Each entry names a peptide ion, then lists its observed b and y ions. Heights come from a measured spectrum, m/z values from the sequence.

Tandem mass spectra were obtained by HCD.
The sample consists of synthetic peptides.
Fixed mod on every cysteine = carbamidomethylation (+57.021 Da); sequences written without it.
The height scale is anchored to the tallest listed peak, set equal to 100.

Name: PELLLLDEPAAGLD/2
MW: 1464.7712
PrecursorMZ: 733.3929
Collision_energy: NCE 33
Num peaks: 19
134.045 9 y1
227.103 51 b2
247.129 56 y2
304.150 13 y3
340.187 95 b3
375.187 21 y4
446.225 5 y5
453.271 82 b4
543.277 100 y6
566.355 90 b5
672.320 9 y7
679.439 48 b6
794.466 47 b7
900.431 4 y9
923.508 94 b8
1020.561 3 b9
1091.598 30 b10
1162.635 6 b11
1219.657 37 b12

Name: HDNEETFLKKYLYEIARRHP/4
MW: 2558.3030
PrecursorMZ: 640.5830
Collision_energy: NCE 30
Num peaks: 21
116.071 44 y1
253.093 31 b2
375.230 25 y6++
496.179 12 b4
525.304 25 y12+++
562.998 12 y13+++
577.825 19 y9++
621.809 19 b10++
625.221 19 b5
645.704 31 y15+++
659.357 88 y10++
723.404 100 y11++
726.269 25 b6
769.734 75 b18+++
787.452 81 y12++
808.089 62 y19+++
815.421 25 b19+++
843.994 38 y13++
873.337 38 b7
968.052 12 y15++
986.421 25 b8

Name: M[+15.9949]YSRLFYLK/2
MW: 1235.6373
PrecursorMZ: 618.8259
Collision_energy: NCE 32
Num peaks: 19
147.113 100 y1
260.197 48 y2
311.106 4 b2
334.165 5 b5++
407.699 14 b6++
423.260 16 y3
463.777 1 y7++
489.231 9 b7++
545.308 5 y8++
554.239 6 b4
570.329 5 y4
667.323 14 b5
683.413 3 y5
814.392 52 b6
839.514 2 y6
926.546 14 y7
977.455 70 b7
1089.609 4 y8
1090.539 34 b8

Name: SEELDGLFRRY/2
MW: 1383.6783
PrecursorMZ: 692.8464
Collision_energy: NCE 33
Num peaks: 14
182.081 6 y1
217.082 17 b2
338.182 3 y2
346.124 13 b3
406.232 100 y6++
459.209 2 b4
463.746 2 y7++
520.288 10 y8++
574.235 2 b5
584.809 12 y9++
602.309 6 b10++
811.457 3 y6
926.484 1 y7
1047.510 2 b9